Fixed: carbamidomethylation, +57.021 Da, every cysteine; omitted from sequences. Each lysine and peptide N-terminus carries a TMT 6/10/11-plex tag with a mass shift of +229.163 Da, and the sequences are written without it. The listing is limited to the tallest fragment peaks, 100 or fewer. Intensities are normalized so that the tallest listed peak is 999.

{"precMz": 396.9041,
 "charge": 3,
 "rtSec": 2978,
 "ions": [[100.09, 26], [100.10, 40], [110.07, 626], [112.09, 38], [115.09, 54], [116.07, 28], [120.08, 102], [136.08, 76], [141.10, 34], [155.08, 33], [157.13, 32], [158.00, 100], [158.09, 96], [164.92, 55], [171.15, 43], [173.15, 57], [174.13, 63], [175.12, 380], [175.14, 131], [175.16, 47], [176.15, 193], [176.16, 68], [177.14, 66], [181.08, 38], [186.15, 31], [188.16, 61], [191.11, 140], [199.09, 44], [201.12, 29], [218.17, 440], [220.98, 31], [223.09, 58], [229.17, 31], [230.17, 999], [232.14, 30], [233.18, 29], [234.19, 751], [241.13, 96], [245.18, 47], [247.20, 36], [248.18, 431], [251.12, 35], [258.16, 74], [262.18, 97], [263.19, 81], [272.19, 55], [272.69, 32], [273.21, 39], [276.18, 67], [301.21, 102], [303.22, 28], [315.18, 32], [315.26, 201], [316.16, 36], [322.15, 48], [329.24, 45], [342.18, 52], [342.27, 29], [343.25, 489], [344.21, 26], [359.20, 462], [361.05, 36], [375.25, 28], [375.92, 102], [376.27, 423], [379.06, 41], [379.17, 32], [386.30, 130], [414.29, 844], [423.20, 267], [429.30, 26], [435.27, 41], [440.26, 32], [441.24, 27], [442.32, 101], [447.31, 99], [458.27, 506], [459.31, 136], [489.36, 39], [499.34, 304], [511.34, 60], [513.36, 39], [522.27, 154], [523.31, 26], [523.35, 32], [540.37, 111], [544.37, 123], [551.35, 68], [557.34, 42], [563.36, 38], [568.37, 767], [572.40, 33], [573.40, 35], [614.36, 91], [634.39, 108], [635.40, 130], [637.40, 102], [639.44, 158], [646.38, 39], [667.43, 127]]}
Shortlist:
1. IAPGVVTM(ox)R	0.99
Formula: C49[13C]4H94N13[15N]O14S
Share of listed intensity explained: 46%
Bonds covered: 8 of 8
Precursor neutral mass: 1187.690 Da
Order not fixed by the main ion series: none
Annotation:
mz,ion
230.17,intact tag
414.29,b_2
568.37,b_4
458.27,y_4-CH4SO
343.25,b_1
359.20,y_3-CH4SO
175.12,y_1
423.20,y_3
315.26,a_1
639.44,a_5
522.27,y_4
386.30,a_2
667.43,b_5
540.37,a_4
158.09,y_1-NH3
614.36,y_6-CH4SO
258.16,y_2-CH4SO
511.34,b_3
322.15,y_2
557.34,y_5-CH4SO
112.09,immonium R-NH3

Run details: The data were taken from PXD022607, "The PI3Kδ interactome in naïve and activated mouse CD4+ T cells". Sample source (organism): Mus musculus. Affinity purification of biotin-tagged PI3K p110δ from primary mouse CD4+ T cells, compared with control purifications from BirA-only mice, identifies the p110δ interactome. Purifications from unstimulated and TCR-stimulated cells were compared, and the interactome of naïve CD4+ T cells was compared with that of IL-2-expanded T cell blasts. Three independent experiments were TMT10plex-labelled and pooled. Experimental condition: material: CD4+ T cell blasts; extract: streptavidin affinity purification; mixed: p110δ-AviTag vs control pull-down, unstimulated vs TCR-stimulated. The proteins were cleaved with trypsin. Which instrument and fragmentation? Q Exactive Plus and HCD.